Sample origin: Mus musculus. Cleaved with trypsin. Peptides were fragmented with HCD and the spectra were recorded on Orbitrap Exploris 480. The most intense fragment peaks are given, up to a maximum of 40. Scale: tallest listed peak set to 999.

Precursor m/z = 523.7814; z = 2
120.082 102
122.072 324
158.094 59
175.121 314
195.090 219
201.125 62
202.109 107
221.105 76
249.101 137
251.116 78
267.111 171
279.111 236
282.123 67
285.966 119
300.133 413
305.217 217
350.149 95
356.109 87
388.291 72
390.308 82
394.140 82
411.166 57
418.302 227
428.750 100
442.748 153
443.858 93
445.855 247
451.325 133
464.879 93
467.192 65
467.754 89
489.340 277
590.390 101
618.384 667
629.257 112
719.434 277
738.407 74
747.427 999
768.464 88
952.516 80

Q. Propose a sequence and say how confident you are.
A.
1) (+304.21)-LAEEHGS [very strong]

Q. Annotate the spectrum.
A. {"b4": 747.427, "b3": 618.384, "y3": 300.133, "b2": 489.340, "a4": 719.434, "b1": 418.302, "int(HG)": 195.090, "cleaved tag": 305.217, "int(EH)": 267.111, "b5²⁺": 442.748, "int(EH-H2O)": 249.101, "y6": 629.257, "a3": 590.390, "a1": 390.308, "y3-H2O": 282.123, "int(AEEH)": 467.192, "y4-H2O": 411.166}

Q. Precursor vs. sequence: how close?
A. The m/z should be 523.7755 in theory, so the error is +11.2 ppm.